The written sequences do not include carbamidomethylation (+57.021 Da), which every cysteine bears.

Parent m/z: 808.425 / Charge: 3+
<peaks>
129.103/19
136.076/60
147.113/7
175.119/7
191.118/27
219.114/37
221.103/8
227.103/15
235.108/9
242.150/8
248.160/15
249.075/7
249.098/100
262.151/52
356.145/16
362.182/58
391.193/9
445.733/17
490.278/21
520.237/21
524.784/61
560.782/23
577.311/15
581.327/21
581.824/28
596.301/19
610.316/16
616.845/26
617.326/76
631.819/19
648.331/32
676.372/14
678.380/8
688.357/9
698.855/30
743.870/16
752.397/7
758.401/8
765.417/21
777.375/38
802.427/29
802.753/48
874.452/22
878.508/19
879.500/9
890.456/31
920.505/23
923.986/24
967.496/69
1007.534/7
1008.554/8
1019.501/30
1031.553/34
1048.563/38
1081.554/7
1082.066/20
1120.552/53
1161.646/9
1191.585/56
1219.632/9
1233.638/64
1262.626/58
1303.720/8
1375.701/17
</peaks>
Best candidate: (-17.03)-QHLKSVMLQIAATELEKEESR
Confidence: 0.99
Modifications: cyclisation to pyroglutamate on the N-terminus | Formula: C104H175N29O35S | Calculated mass: 2422.2526 Da | Explained intensity: 70% | Protein match: Troponin I, fast skeletal muscle (TNNI2, P48788) | Protein positions: 16-36 | Species: Homo sapiens | Neutral mass: 2422.253 Da | Stretches of unproven order: Q1-H2, M7-L8
Fragment matches: 175.12 [y1]; 221.10 [a2]; 242.15 [internal LQ]; 249.10 [b2]; 262.15 [y2]; 362.18 [b3]; 391.19 [y3]; 445.73 [y7++]; 490.28 [b4]; 520.24 [y4]; 524.78 [b9++]; 560.78 [y9++]; 577.31 [b5]; 581.33 [b10++]; 581.82 [b10++ iso1]; 596.30 [y10++]; 616.85 [b11++]; 631.82 [y11++]; 648.33 [y5]; 676.37 [b6]; 688.36 [y12++]; 743.87 [y13-NH3++]; 758.40 [b14-H2O++]; 777.38 [y6]; 802.43 [p-H2O+++]; 802.75 [p-NH3+++]; 874.45 [y15++]; 890.46 [y7]; 920.51 [b8]; 923.99 [y16++]; 967.50 [y17++]; 1019.50 [y8]; 1031.55 [y18++]; 1048.56 [b9]; 1081.55 [b19++]; 1120.55 [y9]; 1161.65 [b10]; 1191.59 [y10]; 1262.63 [y11]; 1303.72 [b12]; 1375.70 [y12]

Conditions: The sample analysed here came from Homo sapiens. Digestion was done with trypsin. The peptide ions were fragmented by HCD.